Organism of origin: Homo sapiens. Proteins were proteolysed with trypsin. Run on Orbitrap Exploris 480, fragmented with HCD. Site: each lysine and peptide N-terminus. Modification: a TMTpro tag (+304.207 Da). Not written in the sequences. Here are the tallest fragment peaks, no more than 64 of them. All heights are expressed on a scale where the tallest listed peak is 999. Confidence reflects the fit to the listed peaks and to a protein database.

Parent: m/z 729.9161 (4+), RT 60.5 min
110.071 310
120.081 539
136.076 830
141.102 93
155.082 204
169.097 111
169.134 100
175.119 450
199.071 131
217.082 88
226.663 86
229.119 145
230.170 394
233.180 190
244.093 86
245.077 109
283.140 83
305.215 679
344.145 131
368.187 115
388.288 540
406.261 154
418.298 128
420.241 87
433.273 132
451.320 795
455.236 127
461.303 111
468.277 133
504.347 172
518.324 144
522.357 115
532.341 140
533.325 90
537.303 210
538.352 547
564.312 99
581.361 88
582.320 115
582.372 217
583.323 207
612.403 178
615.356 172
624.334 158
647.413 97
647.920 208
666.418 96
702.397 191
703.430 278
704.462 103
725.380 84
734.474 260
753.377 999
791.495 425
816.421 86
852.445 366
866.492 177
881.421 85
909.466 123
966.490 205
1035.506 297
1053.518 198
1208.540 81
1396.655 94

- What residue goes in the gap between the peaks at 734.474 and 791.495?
  The difference is 57.021, which corresponds to glycine (G), residue mass 57.021.

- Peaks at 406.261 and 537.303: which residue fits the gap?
  Observed 131.042, residue mass 131.040, matched to methionine (M).

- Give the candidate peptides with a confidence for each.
  TMSEVGGSVEDLIAKGPVSK 0.99

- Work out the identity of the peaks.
  b(4) 753.377 | y(1) 451.320 | tag ion 305.215 | y(2) 538.352 | y(5) 791.495 | b(5) 852.445 | b(8)-H2O 1035.506 | y(4) 734.474 | b(2) 537.303 | y(7)^2+ 647.920 | b(7) 966.490 | b(8) 1053.518 | y(6)^2+ 612.403 | b(3) 624.334 | b(1) 406.261 | int. VED 344.145 | b(6) 909.466 | y(8)^2+ 704.462 | b(11) 1396.655 | a(4) 725.380

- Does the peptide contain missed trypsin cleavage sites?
  Number missed: 1, directly after K15.

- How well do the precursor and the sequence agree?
  The computed m/z is 729.9188; the error is therefore -3.6 ppm.

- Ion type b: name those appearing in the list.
  b1, b2, b3, b4, b5, b6, b7, b8 and b11.

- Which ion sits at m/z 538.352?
  m/z 538.352 is labelled y(2), which refers to the last 2 residues (SK), charge 1+.